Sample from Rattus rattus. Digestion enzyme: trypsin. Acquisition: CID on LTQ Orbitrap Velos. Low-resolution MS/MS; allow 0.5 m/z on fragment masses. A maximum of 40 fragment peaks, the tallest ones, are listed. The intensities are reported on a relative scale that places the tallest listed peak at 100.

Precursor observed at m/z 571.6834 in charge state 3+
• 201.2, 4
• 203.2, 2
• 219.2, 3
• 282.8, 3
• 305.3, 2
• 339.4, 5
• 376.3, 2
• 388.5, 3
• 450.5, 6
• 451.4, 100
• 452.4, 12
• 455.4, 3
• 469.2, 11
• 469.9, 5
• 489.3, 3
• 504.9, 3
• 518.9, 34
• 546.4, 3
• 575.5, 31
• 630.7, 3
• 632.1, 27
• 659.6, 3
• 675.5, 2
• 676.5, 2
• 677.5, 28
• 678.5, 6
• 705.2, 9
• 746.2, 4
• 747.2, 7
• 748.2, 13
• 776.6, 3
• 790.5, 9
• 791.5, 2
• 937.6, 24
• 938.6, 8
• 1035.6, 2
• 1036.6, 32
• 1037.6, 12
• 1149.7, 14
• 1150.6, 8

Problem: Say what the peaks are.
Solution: 451.4: y1 +K[iTRAQ8plex]; 282.8: y2^2+ +L; 677.5: y3 +L; 339.4: y3^2+; 776.6: y4 +V; 376.3: b1 +[iTRAQ8plex]-A; 489.3: b2 +I; 546.4: b3 +G; 675.5: b4 +E; 790.5: b5 +D; 937.6: b6 +F; 469.2: b6^2+; 1036.6: b7 +V; 518.9: b7^2+; 1149.7: b8 +L; 575.5: b8^2+; 632.1: b9^2+ +L; 659.6: y3-H2O; 452.4: y1 13C; 678.5: y3 13C; 791.5: b5 13C; 938.6: b6 13C; 1037.6: b7 13C; 1150.6: b8 13C

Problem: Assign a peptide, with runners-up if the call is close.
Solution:
  [iTRAQ8plex]-AIGEDFVLLK[iTRAQ8plex], 0.99

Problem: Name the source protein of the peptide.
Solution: non-specific serine/threonine protein kinase (Mink1, F1LN69, Rattus norvegicus), residues 820 to 829.